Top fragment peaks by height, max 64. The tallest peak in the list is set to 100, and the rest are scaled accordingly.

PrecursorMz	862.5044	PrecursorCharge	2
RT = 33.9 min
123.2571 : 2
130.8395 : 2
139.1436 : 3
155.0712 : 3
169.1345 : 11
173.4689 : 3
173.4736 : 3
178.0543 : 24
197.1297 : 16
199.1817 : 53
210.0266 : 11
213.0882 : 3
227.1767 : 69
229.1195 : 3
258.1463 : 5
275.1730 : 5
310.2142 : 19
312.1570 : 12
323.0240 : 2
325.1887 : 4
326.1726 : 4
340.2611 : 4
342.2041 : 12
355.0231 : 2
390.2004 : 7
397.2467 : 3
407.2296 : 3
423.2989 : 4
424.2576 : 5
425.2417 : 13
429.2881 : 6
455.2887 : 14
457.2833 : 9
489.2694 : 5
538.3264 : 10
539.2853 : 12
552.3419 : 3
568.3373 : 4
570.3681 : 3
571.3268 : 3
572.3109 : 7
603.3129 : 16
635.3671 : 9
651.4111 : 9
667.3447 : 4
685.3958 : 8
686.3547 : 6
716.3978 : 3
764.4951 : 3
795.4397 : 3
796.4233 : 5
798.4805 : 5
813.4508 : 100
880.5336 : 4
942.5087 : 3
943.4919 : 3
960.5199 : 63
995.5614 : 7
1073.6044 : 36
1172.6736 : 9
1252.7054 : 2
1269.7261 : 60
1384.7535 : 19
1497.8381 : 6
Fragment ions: 275.1730 is y2 +QK, 390.2004 is y3 +D, 489.2694 is y4 +V, 603.3129 is y5 +N, 716.3978 is y6 +I, 813.4508 is y7 +P, 407.2296 is y7++, 960.5199 is y8 +F, 1073.6044 is y9 +L, 1172.6736 is y10 +V, 1269.7261 is y11 +P, 635.3671 is y11++, 1384.7535 is y12 +D, 1497.8381 is y13 +I, 227.1767 is b2 +IL, 340.2611 is b3 +I, 455.2887 is b4 +D, 552.3419 is b5 +P, 651.4111 is b6 +V, 764.4951 is b7 +L, 258.1463 is y2-NH3, 795.4397 is y7-H2O, 796.4233 is y7-NH3, 942.5087 is y8-H2O, 943.4919 is y8-NH3, 1252.7054 is y11-NH3, 199.1817 is a2, 169.1345 is int PV-CO, 197.1297 is int PV, 213.0882 is int DP, 229.1195 is int ID, 310.2142 is int PVL, 312.1570 is int DPV, 325.1887 is int PIN, 326.1726 is int IDP, 342.2041 is int LID, 424.2576 is int PINV, 425.2417 is int IDPV, 457.2833 is int PVLF, 539.2853 is int PINVD, 667.3447 is int PINVDQ
First choice: ILIDPVLFPINVDQK, very strong
Mods: none
Precursor mass error: +1.3 ppm
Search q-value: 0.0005
Organism: Kuenenia stuttgartiensis
Neutral mass: 1722.994 Da
Order not shown by the fragments: Q14-K15

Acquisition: Sample organism: Candidatus Kuenenia stuttgartensis. Experimental condition: run type: fraction series; strain: CSTR1; material: cell extract; extract: size exclusion fraction F17 (0.5 mL); fraction: F17. For digestion, trypsin was used. Recorded with HCD fragmentation (instrument: Orbitrap Fusion).